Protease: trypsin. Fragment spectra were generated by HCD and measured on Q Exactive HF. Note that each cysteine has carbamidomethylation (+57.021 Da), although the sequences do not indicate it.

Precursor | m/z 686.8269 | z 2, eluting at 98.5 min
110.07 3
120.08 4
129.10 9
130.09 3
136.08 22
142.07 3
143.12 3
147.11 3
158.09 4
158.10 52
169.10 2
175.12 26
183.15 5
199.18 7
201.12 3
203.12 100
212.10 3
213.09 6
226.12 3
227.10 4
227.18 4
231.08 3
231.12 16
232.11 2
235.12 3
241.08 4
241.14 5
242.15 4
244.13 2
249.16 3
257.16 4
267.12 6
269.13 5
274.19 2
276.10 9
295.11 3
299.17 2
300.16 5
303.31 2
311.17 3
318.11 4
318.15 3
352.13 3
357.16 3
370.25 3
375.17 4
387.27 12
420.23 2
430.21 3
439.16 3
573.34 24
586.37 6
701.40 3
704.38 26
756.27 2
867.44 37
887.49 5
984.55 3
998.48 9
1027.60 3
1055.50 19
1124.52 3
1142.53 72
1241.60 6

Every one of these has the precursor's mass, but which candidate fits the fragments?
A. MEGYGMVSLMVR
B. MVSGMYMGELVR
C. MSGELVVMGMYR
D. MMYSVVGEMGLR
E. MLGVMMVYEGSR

Answer: B (MVSGMYMGELVR). Count of matched b and y ions: 4 for A, 13 for B, 3 for C, 2 for D and 2 for E.

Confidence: 99%
Peak annotations: [(175.12, "y1"), (274.19, "y2"), (387.27, "y3"), (573.34, "y5"), (704.38, "y6"), (867.44, "y7"), (998.48, "y8"), (1055.50, "y9"), (1142.53, "y10"), (1241.60, "y11"), (231.12, "b2"), (318.15, "b3"), (375.17, "b4"), (158.09, "y1-NH3"), (257.16, "y2-NH3"), (370.25, "y3-NH3"), (1124.52, "y10-H2O"), (357.16, "b4-H2O"), (203.12, "a2"), (226.12, "internal VSG-H2O"), (244.13, "internal VSG"), (267.12, "internal MY-CO"), (276.10, "internal SGM"), (295.11, "internal MY"), (300.16, "internal GEL"), (318.11, "internal MGE"), (352.13, "internal GMY"), (439.16, "internal SGMY"), (136.08, "immonium Y")]